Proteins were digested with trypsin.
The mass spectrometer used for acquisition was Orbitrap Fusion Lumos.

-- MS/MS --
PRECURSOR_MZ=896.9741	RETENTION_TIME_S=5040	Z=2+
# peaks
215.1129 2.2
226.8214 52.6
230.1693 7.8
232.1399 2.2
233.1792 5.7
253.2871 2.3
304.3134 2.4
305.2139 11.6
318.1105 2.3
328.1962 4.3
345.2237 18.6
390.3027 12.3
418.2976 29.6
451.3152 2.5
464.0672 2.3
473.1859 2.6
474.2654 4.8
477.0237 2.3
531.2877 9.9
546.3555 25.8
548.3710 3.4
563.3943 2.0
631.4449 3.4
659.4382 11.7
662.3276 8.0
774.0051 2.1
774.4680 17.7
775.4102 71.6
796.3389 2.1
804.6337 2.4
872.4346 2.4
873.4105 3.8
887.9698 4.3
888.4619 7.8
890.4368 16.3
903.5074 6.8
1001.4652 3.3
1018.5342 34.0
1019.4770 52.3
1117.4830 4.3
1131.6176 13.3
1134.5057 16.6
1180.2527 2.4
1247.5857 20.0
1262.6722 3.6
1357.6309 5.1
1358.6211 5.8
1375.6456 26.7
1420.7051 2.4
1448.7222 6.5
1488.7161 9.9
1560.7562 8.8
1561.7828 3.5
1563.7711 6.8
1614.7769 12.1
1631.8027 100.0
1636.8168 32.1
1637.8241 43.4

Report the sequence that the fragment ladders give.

A neutral mass of 1791.934 Da follows from the precursor at m/z 896.9741 with charge 2+.

y ions in order from the C-terminus, measured from water plus a proton (19.018):
y2 232.1399: +213.1221 = a gap that fits G + R, or N + V (order open)
y3 345.2237: +113.0838 = L/I
y4 474.2654: +129.0417 = E
y5 531.2877: +57.0223 = G
y6 662.3276: +131.0399 = M
y7 775.4102: +113.0826 = L/I
y8 890.4368: +115.0266 = D
y9 1019.4770: +129.0402 = E
y10 1134.5057: +115.0287 = D
y11 1247.5857: +113.0800 = L/I
y12 1375.6456: +128.0599 = Q
End of the y ladder to MH+: 417.30 = L/I with the terminal +304.21

In the b series, reading runs from the N-terminus and begins at a proton (1.007):
b1 418.2976: +417.2903 = L/I with the terminal +304.21
b2 546.3555: +128.0579 = Q
b3 659.4382: +113.0827 = L/I
b4 774.4680: +115.0298 = D
b5 903.5074: +129.0394 = E
b6 1018.5342: +115.0268 = D
b7 1131.6176: +113.0834 = L/I
b ion 1448.7222: +317.1046 = a gap that fits M + W (order open)
How far from the last b ion to MH+ minus water? 326.21 = a gap of unknown composition

Reading, N- to C-terminus: (+304.21)-LQLDEDLMGEL[213.1221] (unresolved stretches are given as masses). Any L could be I.

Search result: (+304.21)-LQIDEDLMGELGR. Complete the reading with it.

The gap of 213.1221 is GR, calculated 213.123.
Whole peptide: calculated 1791.936 Da, measured 1791.934.

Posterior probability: 0.99
Peak identities: 215.11 = y2-NH3+ | 232.14 = y2+ | 305.21 = cleaved tag | 318.11 = int. MGE | 328.20 = y3-NH3+ | 345.22 = y3+ | 390.30 = a1+ | 418.30 = b1+ | 473.19 = int. IDED | 474.27 = y4+ | 531.29 = y5+ | 546.36 = b2+ | 631.44 = a3+ | 659.44 = b3+ | 662.33 = y6+ | 774.47 = b4+ | 775.41 = y7+ | 872.43 = y8-H2O+ | 873.41 = y8-NH3+ | 887.97 = parent-H2O++ | 888.46 = parent-NH3++ | 890.44 = y8+ | 903.51 = b5+ | 1001.47 = y9-H2O+ | 1018.53 = b6+ | 1019.48 = y9+ | 1117.48 = y10-NH3+ | 1131.62 = b7+ | 1134.51 = y10+ | 1247.59 = y11+ | 1357.63 = y12-H2O+ | 1358.62 = y12-NH3+ | 1375.65 = y12+ | 1448.72 = b10+